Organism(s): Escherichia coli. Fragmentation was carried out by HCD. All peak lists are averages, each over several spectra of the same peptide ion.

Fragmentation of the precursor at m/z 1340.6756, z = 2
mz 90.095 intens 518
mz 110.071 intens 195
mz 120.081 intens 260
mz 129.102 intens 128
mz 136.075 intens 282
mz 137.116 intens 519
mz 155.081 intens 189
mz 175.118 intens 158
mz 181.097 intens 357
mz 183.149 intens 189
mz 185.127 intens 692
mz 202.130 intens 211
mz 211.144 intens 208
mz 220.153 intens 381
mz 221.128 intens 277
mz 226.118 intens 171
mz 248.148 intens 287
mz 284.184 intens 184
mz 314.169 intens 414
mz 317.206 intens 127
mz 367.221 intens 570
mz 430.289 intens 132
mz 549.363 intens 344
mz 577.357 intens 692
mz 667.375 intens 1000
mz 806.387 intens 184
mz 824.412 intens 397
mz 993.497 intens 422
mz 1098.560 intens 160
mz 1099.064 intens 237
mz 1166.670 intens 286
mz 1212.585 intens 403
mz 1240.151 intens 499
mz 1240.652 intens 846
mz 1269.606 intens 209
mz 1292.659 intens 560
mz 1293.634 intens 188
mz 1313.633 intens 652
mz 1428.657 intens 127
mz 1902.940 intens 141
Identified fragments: 120.08 is F immonium, 136.08 is Y immonium
Suggested sequence: FK(cam)M(cam)PIITFIDTPGAYPGVGAEER(cam), 25%; LVLTTQAQRAEEARTSSLSSSDSSR, 15%; FKM(cam)PIITFIDTPGAYPGVGAE(cam)ER(cam), 10%; FKM(cam)PIITFIDTPGAYPGVGAEE(cam)R(cam), 10%